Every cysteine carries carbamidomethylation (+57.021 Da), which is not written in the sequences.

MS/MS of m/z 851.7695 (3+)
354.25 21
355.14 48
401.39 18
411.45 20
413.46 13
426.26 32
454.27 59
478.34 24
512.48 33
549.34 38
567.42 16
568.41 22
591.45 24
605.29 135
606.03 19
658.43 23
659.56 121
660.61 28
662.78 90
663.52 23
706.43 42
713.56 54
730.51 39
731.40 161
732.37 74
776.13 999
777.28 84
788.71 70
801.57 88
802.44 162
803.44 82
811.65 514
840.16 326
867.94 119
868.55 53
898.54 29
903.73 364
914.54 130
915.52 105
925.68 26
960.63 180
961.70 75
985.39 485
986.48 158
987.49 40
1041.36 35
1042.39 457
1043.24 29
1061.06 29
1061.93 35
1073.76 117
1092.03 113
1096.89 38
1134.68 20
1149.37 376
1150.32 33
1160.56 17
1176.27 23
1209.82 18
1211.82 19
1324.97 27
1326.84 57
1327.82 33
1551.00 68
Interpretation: QQDVNYALAPEDK[Label:13C(6)15N(2)]IDGEFTIIR[Label:13C(6)15N(4)]
Conf.: confident, 99%
PTMs: a heavy SILAC label on K13 and a heavy SILAC label on R22; Monoisotopic mass: 2552.2878 Da; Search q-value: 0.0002; Taxon: Staphylococcus aureus; Residues the ladder does not order: P10-E11, D15-E17, I20-R22
Assignments:
m/z 776.13: y13^2
m/z 811.65: y14^2
m/z 985.39: y17^2
m/z 1042.39: y18^2
m/z 1149.37: y20^2
m/z 903.73: y16^2
m/z 960.63: y8
m/z 802.44: b7-17
m/z 731.40: b6-17
m/z 605.29: y10^2
m/z 914.54: b8-18
m/z 659.56: y5
m/z 867.94: y15^2
m/z 1073.76: y9
m/z 1092.03: y19^2
m/z 662.78: y11^2
m/z 801.57: b7-18
m/z 803.44: b7-17 M+1
m/z 961.70: y8 M+1
m/z 732.37: b6-17 M+1
m/z 1551.00: y13
m/z 454.27: b4-17
m/z 730.51: b6-18
m/z 512.48: y4
m/z 660.61: y5 M+1
m/z 1324.97: y11
m/z 1176.27: b21-18^2
m/z 568.41: b5-17
m/z 354.25: b3-18
m/z 411.45: y3
m/z 1209.82: y10

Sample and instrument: Origin (species): Staphylococcus aureus subsp. aureus str. Newman. Recorded for this sample: strain: Newman; material: cells; medium: chemically defined medium without methionine; treatment: methionine addition after methionine deprivation; dose: 10 mM methionine. Protease for the digest: trypsin. Expect fragment mass errors of up to 0.5 m/z.